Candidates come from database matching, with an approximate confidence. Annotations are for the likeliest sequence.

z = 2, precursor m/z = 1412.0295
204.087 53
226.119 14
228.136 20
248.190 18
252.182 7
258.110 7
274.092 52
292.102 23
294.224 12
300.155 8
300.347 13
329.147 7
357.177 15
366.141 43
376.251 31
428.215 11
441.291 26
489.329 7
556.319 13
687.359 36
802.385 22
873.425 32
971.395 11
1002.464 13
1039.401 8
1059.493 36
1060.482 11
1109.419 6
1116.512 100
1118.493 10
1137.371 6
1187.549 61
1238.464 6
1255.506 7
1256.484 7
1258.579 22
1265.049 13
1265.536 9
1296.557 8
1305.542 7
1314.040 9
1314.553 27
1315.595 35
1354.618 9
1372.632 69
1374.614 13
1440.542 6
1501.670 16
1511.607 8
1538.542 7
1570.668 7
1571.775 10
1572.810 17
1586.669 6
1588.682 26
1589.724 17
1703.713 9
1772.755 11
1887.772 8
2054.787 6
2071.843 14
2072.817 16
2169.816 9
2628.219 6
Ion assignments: y2 +LR[Label:13C(6)] (294.224) | y3 +F (441.291) | y4 +D (556.319) | y5 +M (687.359) | y6 +D (802.385) | y7 +A (873.425) | y8 +E (1002.464) | y9 +G (1059.493) | y10 +G (1116.512) | y11 +A (1187.549) | y12 +A (1258.579) | y13 +G (1315.595) | y14 +G (1372.632) | y15 +E (1501.670) | y17 +DS (1703.713) | b2 +VQ (228.136) | b3 +E (357.177) | b4 +A (428.215) | y14-H2O (1354.618) | y18-H3PO4 (1772.755) | y19-H3PO4 (1887.772) | y20-H3PO4 (2054.787) | y21-H3PO4 (2169.816) | b10-H3PO4 (1137.371) | b15-H3PO4 (1538.542) | QE internal (258.110) | QEA internal (329.147)
Match: VQEAQDS[Phospho]DS[Phospho]DSEGGAAGGEADMDFLR[Label:13C(6)]
Conf.: good
Elemental formula: C99[13C]6H163N31O54P2S
Calculated mass: 2822.0359 Da
Error: +3.0 ppm
Explained intensity: 53%
Backbone bonds with an ion: 18 of 25
Source protein: NAD-dependent protein deacetylase sirtuin-2 (SIRT2, Q8IXJ6)
Location: 17-42
Measured neutral mass: 2822.044 Da
Residues whose order the peaks leave open: V1-Q2, Q5-S9, D10-S11, L25-R26

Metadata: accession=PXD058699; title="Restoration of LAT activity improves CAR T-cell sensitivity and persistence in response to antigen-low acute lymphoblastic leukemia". The sample material stems from Homo sapiens. Protease: trypsin. Instrument: Q Exactive HF-X, HCD.